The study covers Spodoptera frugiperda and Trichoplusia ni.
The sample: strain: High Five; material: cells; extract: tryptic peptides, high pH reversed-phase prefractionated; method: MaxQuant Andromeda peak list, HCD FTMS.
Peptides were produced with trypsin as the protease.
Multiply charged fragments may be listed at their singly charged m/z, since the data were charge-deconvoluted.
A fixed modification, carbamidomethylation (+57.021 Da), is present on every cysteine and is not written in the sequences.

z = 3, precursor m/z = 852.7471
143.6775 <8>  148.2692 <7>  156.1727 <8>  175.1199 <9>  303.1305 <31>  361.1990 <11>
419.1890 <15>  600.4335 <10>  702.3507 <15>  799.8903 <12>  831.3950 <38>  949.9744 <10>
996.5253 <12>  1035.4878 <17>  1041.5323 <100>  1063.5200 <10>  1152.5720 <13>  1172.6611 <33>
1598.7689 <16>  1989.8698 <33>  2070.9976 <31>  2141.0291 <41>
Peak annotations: 175.12 -> y1 +R; 361.20 -> y2 +W; 702.35 -> y5 +GFH; 831.40 -> y6 +E; 1041.53 -> y8 +PL; 1598.77 -> y13; 799.89 -> y13^2+; 1035.49 -> y17^2+; 2141.03 -> y18 +A; 303.13 -> b3 +SSQ; 1152.57 -> y9-17
Peptide matches:
1. SSQLAGDWLGKEDQPLEGFHWR [strong, 90%]
Modifications: none; Formula: C115H166N32O35; Calculated monoisotopic mass: 2555.2193 Da; Matched intensity: 63%; Backbone bonds with an ion: 9 of 21; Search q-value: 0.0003; Protein match: Atlastin-like isoform X1 (LOC113501762, A0A7E5WDP5); Protein positions: 76-97; Organism: Trichoplusia ni